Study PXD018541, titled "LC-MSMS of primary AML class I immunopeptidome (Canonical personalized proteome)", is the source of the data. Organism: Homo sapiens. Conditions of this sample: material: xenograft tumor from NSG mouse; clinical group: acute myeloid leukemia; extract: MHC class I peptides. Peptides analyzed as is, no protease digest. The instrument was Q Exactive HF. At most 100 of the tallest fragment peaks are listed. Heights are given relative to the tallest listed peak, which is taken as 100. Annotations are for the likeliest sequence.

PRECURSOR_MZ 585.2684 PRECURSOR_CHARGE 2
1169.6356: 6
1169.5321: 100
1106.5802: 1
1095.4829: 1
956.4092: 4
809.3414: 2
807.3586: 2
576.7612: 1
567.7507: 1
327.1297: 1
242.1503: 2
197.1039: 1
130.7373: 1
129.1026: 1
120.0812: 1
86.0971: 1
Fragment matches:
809.34 → y8
956.41 → y9
807.36 → b8
1095.48 → y10-NH3
197.10 → b2-NH3
576.76 → p-NH3²⁺
1169.53 → p
120.08 → imm F
Assignment: GRFGSGMNMGR
Posterior probability: 90%
Modified residues: none
Molecular formula: C46H76N18O14S2
Calculated monoisotopic mass: 1168.5230 Da
Mass error: -0.6 ppm
Explained intensity: 88%
Cleavages seen: 3 of 10
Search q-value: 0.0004
Protein: Heterogeneous nuclear ribonucleoprotein M (HNRNPM, P52272)
Protein positions: 361-371
Species: Homo sapiens
Measured neutral mass: 1168.522 Da